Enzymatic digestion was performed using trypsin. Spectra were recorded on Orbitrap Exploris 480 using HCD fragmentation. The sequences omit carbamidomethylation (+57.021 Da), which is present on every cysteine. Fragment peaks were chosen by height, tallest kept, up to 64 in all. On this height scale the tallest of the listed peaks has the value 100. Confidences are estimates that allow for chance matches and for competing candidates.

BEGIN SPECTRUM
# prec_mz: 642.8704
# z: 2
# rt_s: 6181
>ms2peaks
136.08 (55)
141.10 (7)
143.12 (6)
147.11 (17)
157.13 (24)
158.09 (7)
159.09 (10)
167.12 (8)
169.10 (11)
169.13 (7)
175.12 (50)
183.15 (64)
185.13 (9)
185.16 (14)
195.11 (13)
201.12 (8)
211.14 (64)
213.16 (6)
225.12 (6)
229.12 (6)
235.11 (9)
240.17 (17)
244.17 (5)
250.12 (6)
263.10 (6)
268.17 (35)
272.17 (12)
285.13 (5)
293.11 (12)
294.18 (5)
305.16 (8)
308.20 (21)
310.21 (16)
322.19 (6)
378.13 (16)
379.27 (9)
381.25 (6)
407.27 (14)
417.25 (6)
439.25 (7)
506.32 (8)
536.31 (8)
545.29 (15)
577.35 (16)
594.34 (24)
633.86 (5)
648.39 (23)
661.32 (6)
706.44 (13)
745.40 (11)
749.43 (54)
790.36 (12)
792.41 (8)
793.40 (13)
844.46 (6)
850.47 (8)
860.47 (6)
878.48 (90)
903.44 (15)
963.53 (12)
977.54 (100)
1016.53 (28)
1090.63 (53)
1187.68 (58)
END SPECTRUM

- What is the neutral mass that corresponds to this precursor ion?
  1283.726 Da, found by subtracting 1.00728 from the m/z and multiplying the difference by 2.

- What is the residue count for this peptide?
  It contains 12 residues.

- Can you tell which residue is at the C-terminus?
  That is arginine (R).

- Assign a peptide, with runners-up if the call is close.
  PPLVETAAAIFR
Reliability: 0.99

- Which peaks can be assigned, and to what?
  977.54 y9, 878.48 y8, 183.15 int(PL-CO), 211.14 int(PL), 1187.68 y11, 749.43 y7, 1090.63 y10, 175.12 y1, 594.34 y11 2+, 157.13 int(AI-CO), 648.39 y6, 308.20 b3, 310.21 int(PLV), 577.35 y5, 407.27 b4, 185.16 int(LV-CO), 195.11 b2, 185.13 int(AI), 379.27 a4, 850.47 b9, 536.31 b5, 201.12 int(VE-CO), 506.32 y4, 305.16 y2-NH3, 167.12 a2, 439.25 int(PLVE), 158.09 y1-NH3, 213.16 int(LV), 860.47 y8-H2O, 229.12 int(VE), 322.19 y2, 633.86 p-H2O 2+

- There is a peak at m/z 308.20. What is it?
  m/z 308.20 is due to b3, that is, the first 3 residues (PPL), charge 1+.

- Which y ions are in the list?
  y1, y2, y4, y5, y6, y7, y8, y9, y10 and y11.

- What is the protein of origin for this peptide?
  proteasome endopeptidase complex (101745852, A0A8R2AJY8), residues 98 to 109.